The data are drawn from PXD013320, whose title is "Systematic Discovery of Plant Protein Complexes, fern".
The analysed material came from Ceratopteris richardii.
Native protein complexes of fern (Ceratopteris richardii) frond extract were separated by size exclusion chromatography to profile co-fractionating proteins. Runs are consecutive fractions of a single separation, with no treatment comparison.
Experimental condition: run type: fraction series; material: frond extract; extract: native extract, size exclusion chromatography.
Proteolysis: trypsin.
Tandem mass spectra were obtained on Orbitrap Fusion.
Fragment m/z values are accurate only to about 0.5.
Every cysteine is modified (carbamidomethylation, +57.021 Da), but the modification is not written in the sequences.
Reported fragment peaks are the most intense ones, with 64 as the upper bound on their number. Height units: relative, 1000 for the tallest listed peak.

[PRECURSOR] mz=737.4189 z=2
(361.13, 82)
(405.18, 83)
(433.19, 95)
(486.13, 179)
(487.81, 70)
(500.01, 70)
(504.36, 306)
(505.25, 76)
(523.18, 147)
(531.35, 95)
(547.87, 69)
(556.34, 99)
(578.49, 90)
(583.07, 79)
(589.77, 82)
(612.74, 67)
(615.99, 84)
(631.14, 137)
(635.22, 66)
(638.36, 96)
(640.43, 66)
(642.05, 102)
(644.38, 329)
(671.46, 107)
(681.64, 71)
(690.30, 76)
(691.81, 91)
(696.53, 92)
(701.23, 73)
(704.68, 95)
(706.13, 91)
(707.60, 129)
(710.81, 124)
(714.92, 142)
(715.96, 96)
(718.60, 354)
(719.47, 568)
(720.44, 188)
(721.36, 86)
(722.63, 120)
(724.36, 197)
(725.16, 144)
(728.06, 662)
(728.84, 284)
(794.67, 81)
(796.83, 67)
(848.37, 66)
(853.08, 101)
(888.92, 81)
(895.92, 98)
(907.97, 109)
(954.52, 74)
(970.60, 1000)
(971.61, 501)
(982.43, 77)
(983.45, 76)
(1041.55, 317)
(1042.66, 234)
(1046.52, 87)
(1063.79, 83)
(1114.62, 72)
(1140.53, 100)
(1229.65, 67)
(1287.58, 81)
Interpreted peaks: 361.13 = y3 +DVK; 531.35 = y5 +IG; 644.38 = y6 +L; 970.60 = y10; 1041.55 = y11 +A; 1140.53 = y12 +V; 1287.58 = y13 +F; 433.19 = b4; 504.36 = b5 +A; 405.18 = a4; 486.13 = b5-H2O or y10++; 728.06 = parent-H2O++; 505.25 = b5 isotope; 971.61 = y10 isotope; 1042.66 = y11 isotope
Peptide call: SVFVAPSAALIGDVK (very strong)
Modified residues: none | Precursor mass error: -0.4 ppm | Matched intensity: 43% | Bond coverage: 7 of 14 | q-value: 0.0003 | Protein match: Uncharacterized protein (KP509_12G064300, A0A8T2TPB2) | Protein's organism: Ceratopteris richardii